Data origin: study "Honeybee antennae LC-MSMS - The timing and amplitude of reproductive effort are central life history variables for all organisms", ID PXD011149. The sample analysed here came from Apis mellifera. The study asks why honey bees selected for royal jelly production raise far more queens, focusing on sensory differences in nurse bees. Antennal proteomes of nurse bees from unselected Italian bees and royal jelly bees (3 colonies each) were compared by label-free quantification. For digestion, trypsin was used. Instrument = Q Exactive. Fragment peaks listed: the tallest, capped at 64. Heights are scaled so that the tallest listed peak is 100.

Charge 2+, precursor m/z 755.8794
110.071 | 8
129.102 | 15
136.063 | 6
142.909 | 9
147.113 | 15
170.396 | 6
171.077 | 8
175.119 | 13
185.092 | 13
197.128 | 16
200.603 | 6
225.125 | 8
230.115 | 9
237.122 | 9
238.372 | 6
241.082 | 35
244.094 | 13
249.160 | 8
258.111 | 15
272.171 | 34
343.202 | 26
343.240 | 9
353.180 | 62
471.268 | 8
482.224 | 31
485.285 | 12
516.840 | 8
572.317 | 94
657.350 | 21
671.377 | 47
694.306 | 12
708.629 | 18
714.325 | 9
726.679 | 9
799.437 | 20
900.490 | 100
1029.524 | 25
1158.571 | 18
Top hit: (-17.03)-QLQEETQVTQAPR [very high, 99%]
Molecular formula: C63H103N19O24
Calculated monoisotopic mass: 1509.7423 Da
Explained intensity: 64%
Bond coverage: 10 of 12
From protein: Titin (LOC551259, A0A7M7ML53)
Taxon: Apis mellifera
Precursor neutral mass: 1509.744 Da
Assignments: y1 (175.119) | a2 (197.128) | b2 (225.125) | internal TQ (230.115) | y2 (272.171) | b3 (353.180) | y4 (471.268) | b4 (482.224) | y5 (572.317) | y6 (671.377) | b6-H2O (694.306) | y7 (799.437) | y8 (900.490) | y9 (1029.524) | y10 (1158.571)